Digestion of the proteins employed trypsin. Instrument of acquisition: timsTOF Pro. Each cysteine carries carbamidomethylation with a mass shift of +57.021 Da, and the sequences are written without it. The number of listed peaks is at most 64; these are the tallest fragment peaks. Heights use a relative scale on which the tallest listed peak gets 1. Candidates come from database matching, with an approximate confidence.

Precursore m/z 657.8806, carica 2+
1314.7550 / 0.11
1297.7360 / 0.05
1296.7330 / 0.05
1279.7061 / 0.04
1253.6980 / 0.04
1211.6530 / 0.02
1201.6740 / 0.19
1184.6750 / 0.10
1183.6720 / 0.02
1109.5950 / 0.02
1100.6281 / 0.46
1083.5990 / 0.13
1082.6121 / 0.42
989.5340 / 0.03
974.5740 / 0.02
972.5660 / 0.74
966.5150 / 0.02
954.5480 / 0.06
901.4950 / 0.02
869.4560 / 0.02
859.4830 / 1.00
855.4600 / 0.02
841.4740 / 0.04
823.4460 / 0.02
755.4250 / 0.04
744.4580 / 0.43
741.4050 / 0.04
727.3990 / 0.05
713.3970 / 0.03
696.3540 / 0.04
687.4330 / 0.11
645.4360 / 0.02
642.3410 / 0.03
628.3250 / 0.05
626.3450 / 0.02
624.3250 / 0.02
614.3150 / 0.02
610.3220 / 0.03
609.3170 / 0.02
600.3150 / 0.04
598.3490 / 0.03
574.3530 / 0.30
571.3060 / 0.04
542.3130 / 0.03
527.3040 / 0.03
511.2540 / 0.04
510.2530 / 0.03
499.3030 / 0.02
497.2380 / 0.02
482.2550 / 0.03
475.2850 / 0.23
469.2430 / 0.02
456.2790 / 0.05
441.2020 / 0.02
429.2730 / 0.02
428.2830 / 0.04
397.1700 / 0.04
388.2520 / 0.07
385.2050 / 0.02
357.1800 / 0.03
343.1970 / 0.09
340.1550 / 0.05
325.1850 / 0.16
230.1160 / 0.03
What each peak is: 388.2520 is y4 | 475.2850 is y5 | 574.3530 is y6 | 687.4330 is y7 | 744.4580 is y8 | 859.4830 is y9 | 972.5660 is y10 | 1100.6281 is y11 | 1201.6740 is y12 | 343.1970 is b3 | 456.2790 is b4 | 571.3060 is b5 | 628.3250 is b6 | 741.4050 is b7 | 841.4740 is y9-H2O | 954.5480 is y10-H2O | 1082.6121 is y11-H2O | 1083.5990 is y11-NH3 | 1183.6720 is y12-H2O | 325.1850 is b3-H2O | 610.3220 is b6-H2O | 823.4460 is b8-NH3 | 966.5150 is b10-H2O | 428.2830 is a4 | 1314.7550 is parent | 385.2050 is int DGLV
Peptide: ITQIDGLVSGLAK
How sure: confident, 99%
Modified residues: none
Chemical formula: C58H103N15O19
Mass error: -6.7 ppm
Bonds covered: 9 of 12
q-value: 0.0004
Protein: Methyl-accepting chemotaxis protein McpR, putative (CC_2810, Q9A4M0)
Organism: Caulobacter vibrioides
Residues whose order the peaks leave open: G10-K13